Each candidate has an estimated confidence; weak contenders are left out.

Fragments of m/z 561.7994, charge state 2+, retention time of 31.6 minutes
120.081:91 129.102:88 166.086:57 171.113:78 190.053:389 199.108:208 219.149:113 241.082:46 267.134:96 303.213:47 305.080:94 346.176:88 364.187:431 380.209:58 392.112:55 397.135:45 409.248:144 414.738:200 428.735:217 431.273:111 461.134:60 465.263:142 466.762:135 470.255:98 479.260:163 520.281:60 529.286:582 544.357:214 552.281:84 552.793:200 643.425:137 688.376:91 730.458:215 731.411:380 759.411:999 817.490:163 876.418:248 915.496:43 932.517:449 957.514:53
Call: RTKSTGGAPTF
Posterior probability: 90%
Alternative assignments: none
Modifications: none
Molecular formula: C48H79N15O16
Precursor error: +1.2 ppm
Intensity explained: 42%
Bonds covered: 4 of 10
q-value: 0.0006
Protein match: Profilin-1 (PFN1, P07737)
Protein positions: 89-99
Protein's organism: Homo sapiens
Precursor neutral mass: 1121.584 Da
Marked peaks:
imm. F 120.081
y1 166.086
y2 267.134
y3-H2O 346.176
y3 364.187
b8^2 380.209
b9^2 428.735
b10-H2O^2 470.255
b10^2 479.260
parent-H2O^2 552.793
b7 688.376
a8 731.411
b8 759.411
b10 957.514

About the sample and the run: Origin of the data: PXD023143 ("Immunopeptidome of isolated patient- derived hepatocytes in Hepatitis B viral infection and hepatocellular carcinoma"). organism=Homo sapiens. Sample conditions: extract: HLA-I bound peptides (immunoprecipitation). Protease treatment was omitted before the peptides were measured. Spectra were recorded on Orbitrap Fusion Lumos using HCD fragmentation.